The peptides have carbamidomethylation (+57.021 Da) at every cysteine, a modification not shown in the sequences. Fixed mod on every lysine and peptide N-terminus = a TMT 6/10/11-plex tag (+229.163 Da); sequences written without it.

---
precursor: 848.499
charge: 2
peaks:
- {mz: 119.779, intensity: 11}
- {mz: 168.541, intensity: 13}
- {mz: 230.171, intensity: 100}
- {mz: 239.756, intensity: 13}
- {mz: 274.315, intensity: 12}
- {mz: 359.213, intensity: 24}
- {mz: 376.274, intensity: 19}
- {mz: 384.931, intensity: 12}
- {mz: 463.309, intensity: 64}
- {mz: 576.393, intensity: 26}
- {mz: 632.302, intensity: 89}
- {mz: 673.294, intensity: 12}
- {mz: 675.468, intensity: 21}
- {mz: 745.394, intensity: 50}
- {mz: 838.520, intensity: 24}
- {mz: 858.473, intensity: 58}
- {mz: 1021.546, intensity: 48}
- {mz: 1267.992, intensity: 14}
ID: EASDILYVISK
Conf.: 99%
Close rivals: none
Modifications: only the fixed ones | Elemental formula: C72[13C]8H132N14[15N]2O23 | Calculated mass: 1694.9860 Da | Backbone bonds with an ion: 8 of 10 | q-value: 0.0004 | Neutral mass: 1694.983 Da | Order not fixed by the main ion series: A2-D4
Explained peaks: 376.27 -> y1 | 463.31 -> y2 | 576.39 -> y3 | 675.47 -> y4 | 838.52 -> y5 | 359.21 -> b1 | 632.30 -> b4 | 745.39 -> b5 | 858.47 -> b6 | 1021.55 -> b7 | 230.17 -> whole tag

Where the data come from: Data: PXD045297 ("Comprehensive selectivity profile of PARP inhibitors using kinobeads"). The sample is from Homo sapiens. Kinobeads competition pull-down with PARP inhibitors (olaparib, talazoparib, niraparib) in a lysate mix of human cell lines and placenta, in a 9-point dose-response with TMT quantification. The aim is to find kinase off-targets of each inhibitor. Experimental condition: material: lysate mix of HEK293, K-562, HepG2 cells and placenta; method: kinobeads pull-down, TMT labelled. Digest: trypsin.